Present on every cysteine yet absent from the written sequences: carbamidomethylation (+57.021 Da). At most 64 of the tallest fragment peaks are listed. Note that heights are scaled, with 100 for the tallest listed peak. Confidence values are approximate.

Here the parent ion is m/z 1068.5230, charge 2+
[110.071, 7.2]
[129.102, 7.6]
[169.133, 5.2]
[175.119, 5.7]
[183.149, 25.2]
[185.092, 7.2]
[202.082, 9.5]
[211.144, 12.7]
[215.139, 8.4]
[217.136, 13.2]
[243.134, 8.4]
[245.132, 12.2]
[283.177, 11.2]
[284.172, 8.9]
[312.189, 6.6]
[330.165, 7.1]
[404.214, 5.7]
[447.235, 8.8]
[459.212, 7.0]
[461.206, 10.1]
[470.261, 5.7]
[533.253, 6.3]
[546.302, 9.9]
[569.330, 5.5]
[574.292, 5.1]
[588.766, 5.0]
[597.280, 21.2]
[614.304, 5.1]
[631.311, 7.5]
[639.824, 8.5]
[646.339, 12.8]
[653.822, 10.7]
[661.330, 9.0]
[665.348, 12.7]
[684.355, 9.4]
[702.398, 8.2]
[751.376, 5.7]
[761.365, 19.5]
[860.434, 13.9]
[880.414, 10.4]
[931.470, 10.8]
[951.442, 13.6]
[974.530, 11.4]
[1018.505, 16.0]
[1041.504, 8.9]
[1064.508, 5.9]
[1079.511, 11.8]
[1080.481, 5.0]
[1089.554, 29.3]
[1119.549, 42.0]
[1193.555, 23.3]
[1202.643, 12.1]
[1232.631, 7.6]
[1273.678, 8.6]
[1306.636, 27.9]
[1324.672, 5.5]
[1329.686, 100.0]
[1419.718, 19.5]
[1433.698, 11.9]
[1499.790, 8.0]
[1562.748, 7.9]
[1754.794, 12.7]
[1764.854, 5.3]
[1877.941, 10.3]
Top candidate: MLTDLECAIN[+0.9840]SLIDVYHK - 99%
PTMs: deamidation on N10
Elemental formula: C93H150N22O31S2
Calculated mass: 2135.0279 Da
Precursor error: +1.7 ppm
Precursor neutral mass: 2135.031 Da
Fragment assignments: 284.172 (y2) | 447.235 (y3) | 546.302 (y4) | 661.330 (y5) | 974.530 (y8) | 1089.554 (y9) | 1202.643 (y10) | 1273.678 (y11) | 1433.698 (y12) | 1562.748 (y13) | 245.132 (b2) | 461.206 (b4) | 574.292 (b5) | 129.102 (y1-18) | 217.136 (a2) | 330.165 (LTD internal) | 110.071 (Imm-H)

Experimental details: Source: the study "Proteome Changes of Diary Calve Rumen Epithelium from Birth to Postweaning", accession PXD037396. Sample origin: Bos taurus. Experimental condition: strain: Holstein; material: rumen epithelium. Protease used: trypsin. Acquired on Q Exactive HF with HCD.